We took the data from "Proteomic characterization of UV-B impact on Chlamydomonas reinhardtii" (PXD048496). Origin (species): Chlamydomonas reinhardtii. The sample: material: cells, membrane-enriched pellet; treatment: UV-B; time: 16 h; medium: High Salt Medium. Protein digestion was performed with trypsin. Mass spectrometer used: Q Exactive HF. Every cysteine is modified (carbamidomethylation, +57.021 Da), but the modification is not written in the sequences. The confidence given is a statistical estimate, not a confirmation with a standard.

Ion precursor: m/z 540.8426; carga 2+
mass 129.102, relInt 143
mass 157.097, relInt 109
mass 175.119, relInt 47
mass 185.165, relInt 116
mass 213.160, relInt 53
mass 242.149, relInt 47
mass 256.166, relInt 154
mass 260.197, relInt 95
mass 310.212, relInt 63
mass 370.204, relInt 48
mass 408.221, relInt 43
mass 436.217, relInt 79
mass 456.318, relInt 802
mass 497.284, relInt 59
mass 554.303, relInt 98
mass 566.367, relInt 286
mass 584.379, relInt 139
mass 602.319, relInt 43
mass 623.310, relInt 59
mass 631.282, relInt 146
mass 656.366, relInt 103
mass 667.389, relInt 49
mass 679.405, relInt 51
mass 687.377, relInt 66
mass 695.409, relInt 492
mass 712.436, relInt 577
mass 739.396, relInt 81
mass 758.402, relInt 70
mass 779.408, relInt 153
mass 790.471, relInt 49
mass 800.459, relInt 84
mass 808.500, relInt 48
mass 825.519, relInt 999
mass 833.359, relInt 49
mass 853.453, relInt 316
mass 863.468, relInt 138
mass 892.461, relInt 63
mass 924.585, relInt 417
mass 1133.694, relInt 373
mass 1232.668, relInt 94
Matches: {"GVVLQQPVLK": 0.99}
Mods: none
Calculated monoisotopic mass: 1079.6703 Da
Intensity explained: 62%
Bond coverage: 6 of 9
Precursor neutral mass: 1079.671 Da
Cleavage: one end was not made by the enzyme
Stretches of unproven order: G1-V2, P7-V8, L9-K10
Fragment annotation: a2 at 129.102, b2 at 157.097, VL-28 internal at 185.165, VL internal at 213.160, LQ internal at 242.149, b3 at 256.166, y2 at 260.197, PVL internal at 310.212, y4 at 456.318, y5 at 584.379, y6-17 at 695.409, y6 at 712.436, y7-17 at 808.500, y7 at 825.519, y8 at 924.585